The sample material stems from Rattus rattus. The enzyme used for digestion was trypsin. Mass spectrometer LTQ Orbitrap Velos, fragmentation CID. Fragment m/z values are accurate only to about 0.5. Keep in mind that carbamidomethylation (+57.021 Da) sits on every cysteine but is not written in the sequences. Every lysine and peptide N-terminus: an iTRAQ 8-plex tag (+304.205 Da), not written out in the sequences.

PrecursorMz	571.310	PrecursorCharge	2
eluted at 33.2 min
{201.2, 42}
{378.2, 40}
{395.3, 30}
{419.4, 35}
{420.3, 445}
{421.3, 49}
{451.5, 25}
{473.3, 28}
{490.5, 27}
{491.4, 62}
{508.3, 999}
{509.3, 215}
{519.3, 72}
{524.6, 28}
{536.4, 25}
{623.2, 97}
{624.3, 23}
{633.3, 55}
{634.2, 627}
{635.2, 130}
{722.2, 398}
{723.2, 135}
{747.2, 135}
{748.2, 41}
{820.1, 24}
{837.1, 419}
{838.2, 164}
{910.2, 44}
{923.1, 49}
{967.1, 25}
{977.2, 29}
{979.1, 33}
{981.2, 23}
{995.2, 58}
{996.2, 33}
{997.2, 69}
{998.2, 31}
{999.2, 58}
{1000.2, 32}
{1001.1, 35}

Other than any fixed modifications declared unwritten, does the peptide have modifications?
No.

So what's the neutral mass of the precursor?
1140.605 Da, where the mass equals 2 times (m/z − 1.00728).

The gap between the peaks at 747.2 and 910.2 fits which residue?
A residue mass of 163.1, that of tyrosine (Y), matches the observed gap of 163.0.

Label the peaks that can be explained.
{"508.3": "y4", "623.2": "y5", "722.2": "y6", "420.3": "b1", "519.3": "b2", "634.2": "b3", "747.2": "b4", "910.2": "b5", "421.3": "b1 M+1", "509.3": "y4 M+1", "624.3": "y5 M+1", "635.2": "b3 M+1", "723.2": "y6 M+1", "748.2": "b4 M+1"}

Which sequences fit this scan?
DVDLYGR
P(correct): 99%

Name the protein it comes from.
FHF complex subunit HOOK-interacting protein 1B (Fhip1b, Q66H54, Rattus norvegicus), residues 442 to 448.